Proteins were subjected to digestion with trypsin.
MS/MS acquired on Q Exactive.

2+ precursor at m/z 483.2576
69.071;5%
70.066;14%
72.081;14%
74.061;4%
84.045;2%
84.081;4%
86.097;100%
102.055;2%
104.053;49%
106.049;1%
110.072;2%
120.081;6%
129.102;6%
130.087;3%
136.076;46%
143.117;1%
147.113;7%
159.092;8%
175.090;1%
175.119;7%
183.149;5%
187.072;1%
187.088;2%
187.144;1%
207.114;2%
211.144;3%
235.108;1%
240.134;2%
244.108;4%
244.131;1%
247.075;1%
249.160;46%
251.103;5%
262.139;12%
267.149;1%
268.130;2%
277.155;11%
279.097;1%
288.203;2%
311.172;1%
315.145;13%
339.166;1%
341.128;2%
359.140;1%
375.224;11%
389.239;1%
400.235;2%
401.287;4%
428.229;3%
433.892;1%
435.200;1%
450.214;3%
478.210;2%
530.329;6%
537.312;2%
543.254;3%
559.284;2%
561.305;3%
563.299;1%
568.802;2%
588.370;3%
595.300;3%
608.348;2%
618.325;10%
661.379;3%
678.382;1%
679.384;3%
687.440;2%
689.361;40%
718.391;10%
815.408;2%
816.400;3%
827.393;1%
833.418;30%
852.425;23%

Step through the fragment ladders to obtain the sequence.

The precursor, m/z 483.2576 with charge state 2+, has neutral mass 964.501 Da.

y-ion series, C-terminus onward, starting at 19.018 (water plus a proton):
y1 147.113: +128.095 = K
y2 262.139: +115.026 = D
y3 375.224: +113.085 = L/I
y4 561.305: +186.081 = W
y5 618.325: +57.020 = G
y6 689.361: +71.036 = A
y7 852.425: +163.064 = Y
Gap from the last y ion to MH+: 113.08 = L/I

This spectrum was matched to IYAGWLDK, which has a computed mass of 964.502 Da. The steps do not tell L from I, so the letters chosen there are not shown by the ladders.

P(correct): 0.99
Ion assignments: 84.081 imm(K-NH3), 86.097 imm(L/I), 129.102 y1-H2O, 130.087 y1-NH3, 136.076 imm(Y), 147.113 y1, 159.092 imm(W), 207.114 int. YA-CO, 235.108 int. YA, 244.108 int. GW, 244.131 y2-H2O, 249.160 a2, 262.139 y2, 277.155 b2, 315.145 int. AGW, 375.224 y3, 428.229 int. AGWL, 478.210 int. YAGW, 561.305 y4, 618.325 y5, 689.361 y6, 852.425 y7